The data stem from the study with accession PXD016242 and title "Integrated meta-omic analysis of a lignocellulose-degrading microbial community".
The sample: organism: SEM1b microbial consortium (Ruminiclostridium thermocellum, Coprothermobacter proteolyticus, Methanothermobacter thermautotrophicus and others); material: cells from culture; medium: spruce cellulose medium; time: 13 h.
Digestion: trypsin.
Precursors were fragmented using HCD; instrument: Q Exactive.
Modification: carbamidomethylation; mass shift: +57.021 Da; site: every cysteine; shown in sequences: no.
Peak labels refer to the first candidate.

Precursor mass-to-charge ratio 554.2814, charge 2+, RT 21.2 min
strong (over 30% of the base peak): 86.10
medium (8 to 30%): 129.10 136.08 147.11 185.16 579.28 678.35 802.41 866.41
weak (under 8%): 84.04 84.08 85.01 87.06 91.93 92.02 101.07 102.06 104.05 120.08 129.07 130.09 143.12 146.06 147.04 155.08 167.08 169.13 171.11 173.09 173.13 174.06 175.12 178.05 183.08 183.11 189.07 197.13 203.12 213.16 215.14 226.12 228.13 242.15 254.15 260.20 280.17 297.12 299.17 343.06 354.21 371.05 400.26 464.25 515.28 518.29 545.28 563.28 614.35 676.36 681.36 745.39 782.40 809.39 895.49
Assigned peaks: 147.11 is y1 | 260.20 is y2 | 464.25 is y4 | 579.28 is y5 | 678.35 is y6 | 809.39 is y7 | 866.41 is y8 | 129.07 is b2 | 242.15 is b3 | 299.17 is b4 | 129.10 is y1-18 | 130.09 is y1-17 | 400.26 is y4-64 | 515.28 is y5-64 | 614.35 is y6-64 | 745.39 is y7-64 | 802.41 is y8-64 | 101.07 is a2 | 545.28 is precursor-18(2+) | 143.12 is internal-GL-28 | 171.11 is internal-GL | 189.07 is internal-GM | 228.13 is internal-GLG | 84.08 is K-17 immonium | 86.10 is L/I immonium | 104.05 is M immonium
Hits:
  AGLGMVDGM[Oxidation]LK [very strong]
Chemical formula: C46H82N12O15S2 | Error: +1.7 ppm | Matched intensity: 67% | Cleavages seen: 8 of 10 | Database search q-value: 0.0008